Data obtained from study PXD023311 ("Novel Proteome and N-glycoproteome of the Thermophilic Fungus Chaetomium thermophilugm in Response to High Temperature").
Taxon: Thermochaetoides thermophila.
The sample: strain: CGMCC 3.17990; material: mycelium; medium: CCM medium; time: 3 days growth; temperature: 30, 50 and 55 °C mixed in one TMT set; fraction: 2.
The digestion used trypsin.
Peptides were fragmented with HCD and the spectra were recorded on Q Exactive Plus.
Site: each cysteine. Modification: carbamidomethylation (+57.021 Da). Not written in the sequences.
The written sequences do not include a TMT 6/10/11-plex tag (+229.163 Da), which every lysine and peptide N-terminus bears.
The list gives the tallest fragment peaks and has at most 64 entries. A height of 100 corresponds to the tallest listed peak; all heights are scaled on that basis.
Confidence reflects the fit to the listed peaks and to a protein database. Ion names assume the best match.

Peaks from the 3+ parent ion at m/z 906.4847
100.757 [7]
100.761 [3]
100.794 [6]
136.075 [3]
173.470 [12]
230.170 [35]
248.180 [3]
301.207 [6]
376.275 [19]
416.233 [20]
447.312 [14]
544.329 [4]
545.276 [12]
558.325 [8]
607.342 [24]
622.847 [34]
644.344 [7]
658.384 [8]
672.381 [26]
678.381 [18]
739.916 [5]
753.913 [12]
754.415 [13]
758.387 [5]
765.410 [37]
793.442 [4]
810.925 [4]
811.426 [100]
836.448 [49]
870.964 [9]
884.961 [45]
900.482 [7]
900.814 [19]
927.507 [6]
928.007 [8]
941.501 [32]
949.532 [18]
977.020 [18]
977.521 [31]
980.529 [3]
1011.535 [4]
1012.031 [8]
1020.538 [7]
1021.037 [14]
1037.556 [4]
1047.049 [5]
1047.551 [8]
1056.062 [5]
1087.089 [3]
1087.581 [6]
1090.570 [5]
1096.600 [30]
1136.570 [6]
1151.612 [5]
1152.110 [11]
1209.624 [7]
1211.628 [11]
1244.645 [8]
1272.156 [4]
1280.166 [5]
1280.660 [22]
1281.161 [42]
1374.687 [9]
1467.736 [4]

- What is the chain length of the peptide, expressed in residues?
  It has 18 residues.

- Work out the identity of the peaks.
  {"811.426": "b10(2+)", "836.448": "y6", "884.961": "b11(2+)", "765.410": "y5", "230.170": "whole tag", "622.847": "b7(2+)", "941.501": "b12(2+)", "977.521": "b13(2+) isotope", "1096.600": "y8", "672.381": "b8(2+)", "607.342": "y3", "416.233": "b2", "900.814": "prec-17(3+)", "376.275": "y1", "977.020": "b13(2+)", "678.381": "y4", "949.532": "y7", "447.312": "y2", "1021.037": "b14(2+) isotope", "754.415": "b9(2+) isotope", "753.913": "b9(2+)", "545.276": "b3", "1211.628": "y9", "1152.110": "y16(2+) isotope", "1374.687": "y10", "1012.031": "b14-17(2+)", "558.325": "b6(2+)", "1047.551": "b15-17(2+)", "644.344": "b4", "900.482": "prec-18(3+)", "1020.538": "b14(2+)", "301.207": "b1", "1047.049": "b15-18(2+)", "1151.612": "y16(2+)", "1056.062": "b15(2+)", "758.387": "b5", "1037.556": "y14(2+)", "1011.535": "b14-18(2+)", "980.529": "y13(2+)", "136.075": "imm(Y)", "1087.089": "y15(2+)"}

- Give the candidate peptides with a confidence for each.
  AN[+0.9840]EVNKEVYDFLASACAK - 0.99